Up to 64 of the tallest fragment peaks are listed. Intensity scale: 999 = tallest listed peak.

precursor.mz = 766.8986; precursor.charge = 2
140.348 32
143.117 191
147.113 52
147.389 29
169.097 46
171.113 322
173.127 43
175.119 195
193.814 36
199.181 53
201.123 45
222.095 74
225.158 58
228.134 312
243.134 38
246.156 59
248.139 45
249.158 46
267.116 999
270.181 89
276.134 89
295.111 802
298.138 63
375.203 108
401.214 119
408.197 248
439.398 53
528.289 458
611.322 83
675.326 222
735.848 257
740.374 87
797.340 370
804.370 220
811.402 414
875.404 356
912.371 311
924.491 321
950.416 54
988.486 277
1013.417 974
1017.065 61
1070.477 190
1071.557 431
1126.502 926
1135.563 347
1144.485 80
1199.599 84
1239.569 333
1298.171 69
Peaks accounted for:
ion	m/z
a2	143.12
b2	171.11
y1	175.12
y2	246.16
b3	270.18
internal VQF	375.20
y5	528.29
y6-CH4SO	611.32
y6	675.33
y7	804.37
y8-CH4SO	811.40
y8	875.40
y9-CH4SO	924.49
y9	988.49
y10-CH4SO	1071.56
y10	1135.56
Candidate: AVVQFLAEM(ox)PGQAR
Estimated confidence: confident, 99%
Modified residues: oxidation on M9
Molecular formula: C67H109N19O20S
Precursor error: +0.6 ppm
Explained intensity: 37%
Cleavages seen: 10 of 13
Protein: Uncharacterized protein (B9G79_03775, A0A1Z3N5J8)
Order not fixed by the main ion series: A1-V2, P10-Q12
Likely interfering peptide: MYILTDEENSYR [z=2] - b2 295.11, b3 408.20, y6 797.34, y7 912.37, y8 1013.42, y9 1126.50

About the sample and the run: Recorded for this sample: organism: Bdellovibrio bacteriovorus; material: cells; extract: whole cell extract; method: Q Exactive, HCD, 120 min gradient. Proteins were digested with trypsin. Acquired with HCD fragmentation.